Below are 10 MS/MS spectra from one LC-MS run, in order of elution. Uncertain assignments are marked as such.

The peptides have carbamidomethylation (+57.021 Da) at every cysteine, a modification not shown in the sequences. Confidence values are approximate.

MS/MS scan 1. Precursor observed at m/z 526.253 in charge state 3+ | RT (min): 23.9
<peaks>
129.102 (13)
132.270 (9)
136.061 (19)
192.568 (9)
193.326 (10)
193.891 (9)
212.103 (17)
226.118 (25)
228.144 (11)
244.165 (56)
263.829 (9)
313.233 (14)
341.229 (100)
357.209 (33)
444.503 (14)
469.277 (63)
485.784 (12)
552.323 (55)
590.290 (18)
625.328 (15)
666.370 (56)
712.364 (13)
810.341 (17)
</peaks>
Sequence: RALPNNTSSS[Phospho]PQPK (prob. 80%); or RALPNNTSS[Phospho]SPQPK (prob. 15%)
Assigned peaks for the leading candidate:
- 129.102: y1-H2O+
- 212.103: int(PN)
- 226.118: int(PQ)
- 228.144: b2+
- 244.165: y2+
- 313.233: a3+
- 341.229: b3+
- 469.277: y4+
- 552.323: b5+
- 625.328: y6-H3PO4+
- 666.370: b6+
- 712.364: y7-H3PO4+
- 810.341: y7+

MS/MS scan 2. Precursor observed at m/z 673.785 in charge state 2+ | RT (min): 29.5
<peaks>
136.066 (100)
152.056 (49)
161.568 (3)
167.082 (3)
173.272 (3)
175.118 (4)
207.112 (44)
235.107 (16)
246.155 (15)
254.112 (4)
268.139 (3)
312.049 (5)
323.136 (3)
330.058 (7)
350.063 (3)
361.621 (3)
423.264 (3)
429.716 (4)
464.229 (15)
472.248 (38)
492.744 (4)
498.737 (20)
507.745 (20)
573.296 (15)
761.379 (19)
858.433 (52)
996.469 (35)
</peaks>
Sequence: AYSS[Phospho]PSTTPEAR (prob. 95%)
Assigned peaks:
- 175.118: y1+
- 207.112: a2+
- 235.107: b2+
- 246.155: y2+
- 429.716: y8++
- 464.229: y9-H3PO4++
- 472.248: y4+
- 507.745: y10-H3PO4++
- 573.296: y5+
- 761.379: y7+
- 858.433: y8+

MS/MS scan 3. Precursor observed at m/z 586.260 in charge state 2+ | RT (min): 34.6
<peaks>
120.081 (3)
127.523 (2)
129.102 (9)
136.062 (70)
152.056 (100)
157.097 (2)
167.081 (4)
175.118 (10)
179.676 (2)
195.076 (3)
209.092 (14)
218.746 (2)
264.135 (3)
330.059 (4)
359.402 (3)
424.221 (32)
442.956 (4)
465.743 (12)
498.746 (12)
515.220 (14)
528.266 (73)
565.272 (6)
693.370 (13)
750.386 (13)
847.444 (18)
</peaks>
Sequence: [Acetyl]-TT[Phospho]PGKENFR (prob. 95%)
Assigned peaks:
- 120.081: imm F
- 175.118: y1+
- 424.221: y7++
- 465.743: y8-H3PO4++
- 565.272: y4+
- 693.370: y5+
- 750.386: y6+
- 847.444: y7+

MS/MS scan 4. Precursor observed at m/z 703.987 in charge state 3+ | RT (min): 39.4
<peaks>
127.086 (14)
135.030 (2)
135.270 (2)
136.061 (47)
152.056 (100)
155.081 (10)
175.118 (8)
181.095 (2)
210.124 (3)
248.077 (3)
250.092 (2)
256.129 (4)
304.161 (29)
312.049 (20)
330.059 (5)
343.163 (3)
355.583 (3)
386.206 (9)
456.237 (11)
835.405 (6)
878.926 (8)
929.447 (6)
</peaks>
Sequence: GPTSTSIDNIDGT[Phospho]PVRDER (prob. 85%)
Assigned peaks:
- 127.086: a2+
- 155.081: b2+
- 175.118: y1+
- 256.129: b3+
- 304.161: y2+
- 343.163: b4+
- 386.206: y6++
- 456.237: y8-H3PO4++
- 835.405: y15-H3PO4++
- 878.926: y16-H3PO4++
- 929.447: y17-H3PO4++

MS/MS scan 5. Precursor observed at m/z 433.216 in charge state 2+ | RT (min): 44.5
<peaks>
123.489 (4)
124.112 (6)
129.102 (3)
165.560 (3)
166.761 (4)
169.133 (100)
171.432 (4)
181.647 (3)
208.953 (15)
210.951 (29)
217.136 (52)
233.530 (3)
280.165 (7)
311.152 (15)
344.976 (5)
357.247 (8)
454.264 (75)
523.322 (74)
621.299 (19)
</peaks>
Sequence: LMPS[Phospho]PLK (prob. 85%)
Assigned peaks:
- 129.102: y1-H2O+
- 217.136: a2+
- 311.152: y5++
- 357.247: y3+
- 523.322: y5-H3PO4+
- 621.299: y5+

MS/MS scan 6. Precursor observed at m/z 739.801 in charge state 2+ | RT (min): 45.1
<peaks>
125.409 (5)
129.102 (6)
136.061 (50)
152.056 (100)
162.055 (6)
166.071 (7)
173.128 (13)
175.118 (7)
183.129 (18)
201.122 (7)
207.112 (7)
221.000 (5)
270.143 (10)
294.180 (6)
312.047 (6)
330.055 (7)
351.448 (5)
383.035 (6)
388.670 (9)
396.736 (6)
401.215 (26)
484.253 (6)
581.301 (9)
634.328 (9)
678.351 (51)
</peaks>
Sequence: VTS[Phospho]FSTPPT[Phospho]PER (prob. 40%); or VTSFST[Phospho]PPT[Phospho]PER (prob. 35%); or VTSFS[Phospho]TPPT[Phospho]PER (prob. 15%)
Assigned peaks for the leading candidate:
- 173.128: a2+
- 175.118: y1+
- 201.122: b2+
- 270.143: b3-H3PO4+
- 388.670: y6++
- 401.215: y3+
- 484.253: y4-H3PO4+
- 581.301: y5-H3PO4+
- 678.351: y6-H3PO4+

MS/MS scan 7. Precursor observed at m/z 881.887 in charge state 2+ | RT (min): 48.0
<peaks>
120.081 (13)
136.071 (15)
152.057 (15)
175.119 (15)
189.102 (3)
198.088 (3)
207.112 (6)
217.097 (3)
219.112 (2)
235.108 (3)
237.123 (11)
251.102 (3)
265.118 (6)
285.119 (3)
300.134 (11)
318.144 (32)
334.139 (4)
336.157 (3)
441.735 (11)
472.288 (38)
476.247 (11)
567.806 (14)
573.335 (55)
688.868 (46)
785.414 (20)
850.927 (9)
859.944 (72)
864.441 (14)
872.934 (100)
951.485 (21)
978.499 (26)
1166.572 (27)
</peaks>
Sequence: FSTYSQS[Phospho]PPDTPSLR (prob. 99%)
Assigned peaks:
- 120.081: imm F
- 175.119: y1+
- 207.112: a2+
- 217.097: b2-H2O+
- 235.108: b2+
- 237.123: int(TY-CO)
- 251.102: int(YS)
- 265.118: int(TY)
- 318.144: b3-H2O+
- 336.157: b3+
- 441.735: y8++
- 472.288: y4+
- 476.247: y9-H3PO4++
- 573.335: y5+
- 785.414: y7+
- 951.485: y9-H3PO4+
- 1166.572: y11-H3PO4+

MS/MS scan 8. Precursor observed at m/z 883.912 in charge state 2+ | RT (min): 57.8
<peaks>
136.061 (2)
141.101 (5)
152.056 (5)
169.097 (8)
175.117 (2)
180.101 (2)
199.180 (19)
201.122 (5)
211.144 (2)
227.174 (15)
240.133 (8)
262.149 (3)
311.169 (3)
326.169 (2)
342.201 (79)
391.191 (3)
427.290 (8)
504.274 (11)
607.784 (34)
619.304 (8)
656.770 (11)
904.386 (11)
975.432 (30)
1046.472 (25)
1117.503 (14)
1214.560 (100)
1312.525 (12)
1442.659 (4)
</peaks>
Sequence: LLDLPAAAS[Phospho]SEDIERS (prob. 55%); or LLDLPAAASS[Phospho]EDIERS (prob. 45%)
Assigned peaks for the leading candidate:
- 141.101: int(PA-CO)
- 169.097: int(PA)
- 199.180: a2+
- 211.144: int(LP)
- 227.174: b2+
- 240.133: int(PAA)
- 262.149: y2+
- 311.169: int(PAAA)
- 326.169: int(DLP)
- 342.201: b3+
- 391.191: y3+
- 504.274: y4+
- 607.784: y12-H3PO4++
- 619.304: y5+
- 656.770: y12++
- 904.386: y8-H3PO4+
- 975.432: y9-H3PO4+
- 1046.472: y10-H3PO4+
- 1117.503: y11-H3PO4+
- 1214.560: y12-H3PO4+
- 1312.525: y12+
- 1442.659: y14-H3PO4+

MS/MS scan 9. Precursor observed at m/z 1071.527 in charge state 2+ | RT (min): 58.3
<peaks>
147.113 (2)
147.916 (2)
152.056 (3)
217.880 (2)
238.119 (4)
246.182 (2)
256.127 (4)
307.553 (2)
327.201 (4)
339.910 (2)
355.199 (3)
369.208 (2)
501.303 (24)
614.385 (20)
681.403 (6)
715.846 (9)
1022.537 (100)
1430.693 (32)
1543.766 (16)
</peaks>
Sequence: TLQRLS[Phospho]SGFDDIDLPSAVK (prob. 50%); or T[Phospho]LQRLSSGFDDIDLPSAVK (prob. 25%); or TLQRLSS[Phospho]GFDDIDLPSAVK (prob. 15%)
Assigned peaks for the leading candidate:
- 147.113: y1+
- 238.119: int(PSA-H2O)
- 246.182: y2+
- 256.127: int(PSA)
- 355.199: int(PSAV)
- 501.303: y5+
- 614.385: y6+
- 681.403: b6-H3PO4+
- 715.846: b13-H3PO4++
- 1022.537: prec-H3PO4++
- 1430.693: b13-H3PO4+
- 1543.766: b14-H3PO4+

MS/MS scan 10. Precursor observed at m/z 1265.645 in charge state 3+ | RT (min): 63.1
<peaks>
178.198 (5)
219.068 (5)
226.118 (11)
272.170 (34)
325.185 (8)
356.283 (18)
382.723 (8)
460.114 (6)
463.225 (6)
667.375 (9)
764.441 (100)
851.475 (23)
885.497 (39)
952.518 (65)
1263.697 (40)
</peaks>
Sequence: EVTPILAQTQSSGPQTSTTPQVLS[Phospho]PTITSPPNALPR (prob. 60%)
Assigned peaks:
- 226.118: int(PQ)
- 272.170: y2+
- 325.185: int(PQV)
- 382.723: y7++
- 667.375: y6+
- 764.441: y7+
- 851.475: y8+
- 885.497: y17-H3PO4++
- 952.518: y9+
- 1263.697: y12+

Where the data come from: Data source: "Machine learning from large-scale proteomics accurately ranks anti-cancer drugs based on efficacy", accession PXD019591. The sample comes from Homo sapiens. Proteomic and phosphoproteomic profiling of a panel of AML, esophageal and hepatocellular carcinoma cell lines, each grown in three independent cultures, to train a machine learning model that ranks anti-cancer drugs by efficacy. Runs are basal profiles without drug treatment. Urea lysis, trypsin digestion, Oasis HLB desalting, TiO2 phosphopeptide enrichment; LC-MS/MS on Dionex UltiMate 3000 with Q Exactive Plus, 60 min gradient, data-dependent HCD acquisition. Conditions of this sample: material: cancer cell line. The proteins underwent trypsin digestion. Spectra were acquired on Q Exactive Plus.